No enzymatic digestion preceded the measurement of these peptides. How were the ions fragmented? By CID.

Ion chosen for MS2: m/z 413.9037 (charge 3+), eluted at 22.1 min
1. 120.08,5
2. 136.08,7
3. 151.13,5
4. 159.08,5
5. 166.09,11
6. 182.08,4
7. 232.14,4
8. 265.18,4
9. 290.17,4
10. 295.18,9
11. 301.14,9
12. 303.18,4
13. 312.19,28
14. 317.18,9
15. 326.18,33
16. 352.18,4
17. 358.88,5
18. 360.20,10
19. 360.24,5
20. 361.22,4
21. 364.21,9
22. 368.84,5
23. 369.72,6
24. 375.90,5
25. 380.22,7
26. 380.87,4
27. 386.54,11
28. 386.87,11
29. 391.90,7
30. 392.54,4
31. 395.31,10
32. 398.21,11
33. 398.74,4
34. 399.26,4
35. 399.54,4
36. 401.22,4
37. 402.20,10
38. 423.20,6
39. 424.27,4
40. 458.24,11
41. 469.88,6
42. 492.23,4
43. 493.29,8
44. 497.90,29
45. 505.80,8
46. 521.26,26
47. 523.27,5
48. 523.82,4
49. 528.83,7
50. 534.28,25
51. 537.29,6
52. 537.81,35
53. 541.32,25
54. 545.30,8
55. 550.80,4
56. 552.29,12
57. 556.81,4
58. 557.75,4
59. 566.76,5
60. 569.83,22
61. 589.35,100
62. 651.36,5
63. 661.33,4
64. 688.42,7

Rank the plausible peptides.
1) TGAGKHVPRAVF [secure]

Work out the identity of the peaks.
589.35,y5
537.81,b11^2+
326.18,b7^2+
541.32,y10^2+
534.28,b6-H2O
569.83,y11^2+
552.29,b6
166.09,y1
295.18,y5^2+
317.18,b7-H2O^2+
505.80,y9^2+
688.42,y6
380.22,y11^3+
651.36,b7
120.08,imm. F
159.08,b2
424.27,VPRA internal
361.22,y10^3+